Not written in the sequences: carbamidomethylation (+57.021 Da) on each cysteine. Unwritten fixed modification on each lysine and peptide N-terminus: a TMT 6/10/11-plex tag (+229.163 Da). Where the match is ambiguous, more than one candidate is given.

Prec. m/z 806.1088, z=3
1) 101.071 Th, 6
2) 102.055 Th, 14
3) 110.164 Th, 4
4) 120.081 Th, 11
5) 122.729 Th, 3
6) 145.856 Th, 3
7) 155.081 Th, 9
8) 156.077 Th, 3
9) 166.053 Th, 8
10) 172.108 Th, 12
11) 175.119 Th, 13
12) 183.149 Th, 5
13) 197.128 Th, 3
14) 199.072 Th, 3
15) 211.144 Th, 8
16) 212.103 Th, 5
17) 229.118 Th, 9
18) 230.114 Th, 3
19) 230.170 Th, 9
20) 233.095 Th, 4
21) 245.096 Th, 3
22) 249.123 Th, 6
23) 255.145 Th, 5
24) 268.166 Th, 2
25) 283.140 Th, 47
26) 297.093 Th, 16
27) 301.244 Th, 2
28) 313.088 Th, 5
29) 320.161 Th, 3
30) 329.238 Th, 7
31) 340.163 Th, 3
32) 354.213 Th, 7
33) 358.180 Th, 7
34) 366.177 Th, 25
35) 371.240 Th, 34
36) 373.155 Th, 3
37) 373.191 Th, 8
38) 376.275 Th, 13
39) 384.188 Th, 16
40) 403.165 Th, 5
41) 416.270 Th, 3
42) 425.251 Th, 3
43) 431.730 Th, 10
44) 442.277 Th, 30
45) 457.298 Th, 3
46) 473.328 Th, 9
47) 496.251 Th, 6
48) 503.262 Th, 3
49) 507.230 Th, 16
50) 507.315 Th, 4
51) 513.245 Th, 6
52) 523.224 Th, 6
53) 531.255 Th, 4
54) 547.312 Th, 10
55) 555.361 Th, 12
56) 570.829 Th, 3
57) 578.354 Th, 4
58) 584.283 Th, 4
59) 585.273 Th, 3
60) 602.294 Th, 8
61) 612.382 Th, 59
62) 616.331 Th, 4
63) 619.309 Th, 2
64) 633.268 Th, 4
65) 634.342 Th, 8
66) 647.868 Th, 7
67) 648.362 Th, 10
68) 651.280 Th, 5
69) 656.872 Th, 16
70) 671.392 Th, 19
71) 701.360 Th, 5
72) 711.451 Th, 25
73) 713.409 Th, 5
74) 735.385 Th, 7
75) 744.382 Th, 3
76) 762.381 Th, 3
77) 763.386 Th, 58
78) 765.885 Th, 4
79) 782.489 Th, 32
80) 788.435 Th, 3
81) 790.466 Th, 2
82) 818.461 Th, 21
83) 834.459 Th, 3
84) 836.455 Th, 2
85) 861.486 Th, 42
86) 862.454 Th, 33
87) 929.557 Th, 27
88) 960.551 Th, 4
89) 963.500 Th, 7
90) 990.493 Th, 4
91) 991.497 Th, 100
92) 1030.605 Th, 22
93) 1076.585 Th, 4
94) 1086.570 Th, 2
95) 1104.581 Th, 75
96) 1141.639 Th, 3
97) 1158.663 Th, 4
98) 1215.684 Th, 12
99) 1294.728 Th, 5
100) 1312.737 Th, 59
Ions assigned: b7 at 991.497, b8 at 1104.581, y13 at 1312.737, y6 at 612.382, b5 at 763.386, int(PGQ) at 283.140, y3 at 371.240, b6 at 862.454, y8 at 782.489, y4 at 442.277, y9 at 929.557, y7 at 711.451, y10 at 1030.605, y16-H2O++ at 818.461, y13++ at 656.872, int(PGQT) at 384.188, immonium E at 102.055, y1 at 175.119, y12 at 1215.684, y5 at 555.361, immonium F at 120.081, b3 at 547.312, y13-NH3++ at 648.362, int(EV) at 229.118, intact tag at 230.170, int(PG) at 155.081, b4 at 634.342, int(LP) at 211.144, int(PGQTFA) at 602.294, y3-NH3 at 354.213, a7 at 963.500, b1 at 329.238, y13-H2O++ at 647.868, int(TF) at 249.123, immonium Q at 101.071, y13-H2O at 1294.728, int(LP-CO) at 183.149, y14++ at 713.409, int(QT-H2O) at 212.103, y11 at 1158.663, int(PGQTF) at 531.255, a8 at 1076.585, b4-H2O at 616.331, b2 at 416.270, y11-H2O++ at 570.829, int(PV) at 197.128, a6 at 834.459, int(QT) at 230.114, y4-NH3 at 425.251, int(TFA) at 320.161, y11-NH3 at 1141.639, a1 at 301.244, b8-H2O at 1086.570, int(LPG) at 268.166
Peptide call: VSMSEVELPGQTFAVGLAPVR, near certain
Mods: only the fixed ones | Calculated monoisotopic mass: 2415.3035 Da | Error: +0.5 ppm | Backbone bonds with an ion: 19 of 20 | Order not shown by the fragments: P19-V20

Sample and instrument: Organism of origin: Oceanidesulfovibrio marinus. Sample conditions: run type: fraction series; strain: CS1; material: cells. Enzymatic digestion was performed using trypsin. The fragmentation method was HCD, and the measurements were made on Q Exactive Plus.